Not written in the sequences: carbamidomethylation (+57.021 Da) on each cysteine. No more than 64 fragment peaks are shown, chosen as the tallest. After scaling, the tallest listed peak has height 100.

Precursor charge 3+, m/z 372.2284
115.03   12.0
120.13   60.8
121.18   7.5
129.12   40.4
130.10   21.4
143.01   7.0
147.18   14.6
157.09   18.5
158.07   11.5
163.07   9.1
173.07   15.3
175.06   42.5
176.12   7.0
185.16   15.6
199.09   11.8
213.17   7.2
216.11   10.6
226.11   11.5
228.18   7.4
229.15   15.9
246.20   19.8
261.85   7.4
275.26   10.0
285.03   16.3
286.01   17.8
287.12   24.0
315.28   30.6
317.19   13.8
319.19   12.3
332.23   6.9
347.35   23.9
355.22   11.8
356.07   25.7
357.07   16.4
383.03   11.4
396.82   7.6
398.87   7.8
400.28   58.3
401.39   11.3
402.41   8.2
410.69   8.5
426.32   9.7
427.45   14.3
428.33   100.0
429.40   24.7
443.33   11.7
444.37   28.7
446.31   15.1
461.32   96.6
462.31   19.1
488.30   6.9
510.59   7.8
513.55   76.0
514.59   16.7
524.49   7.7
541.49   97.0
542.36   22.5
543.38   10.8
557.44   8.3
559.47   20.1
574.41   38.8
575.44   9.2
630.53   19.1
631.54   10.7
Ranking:
* RSAILINTAR (prob. 99%)
Calculated monoisotopic mass: 1113.6618 Da
Share of listed intensity explained: 44%
Bond coverage: 7 of 9
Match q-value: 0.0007
Neutral mass: 1113.663 Da
Interpreted peaks: 129.12: a1, 175.06: y1, 228.18: y2-H2O, 229.15: y2-NH3, 246.20: y2, 315.28: b3, 347.35: y3, 428.33: b4, 429.40: b4 13C, 443.33: y4-H2O, 461.32: y4, 462.31: y4 13C, 541.49: b5, 542.36: b5 13C, 574.41: y5, 575.44: y5 13C

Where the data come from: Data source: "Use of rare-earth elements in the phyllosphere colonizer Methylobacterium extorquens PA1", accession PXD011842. Taxon: Methylorubrum extorquens PA1. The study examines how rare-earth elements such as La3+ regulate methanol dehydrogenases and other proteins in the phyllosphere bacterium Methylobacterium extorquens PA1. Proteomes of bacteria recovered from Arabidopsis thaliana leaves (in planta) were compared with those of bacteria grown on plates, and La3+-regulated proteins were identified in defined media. Recorded for this sample: strain: PA1; material: bacterial cells. Protein cleavage by trypsin. Run on Orbitrap Fusion, fragmented with HCD. Fragments were measured at unit resolution, so match them within 0.5 m/z.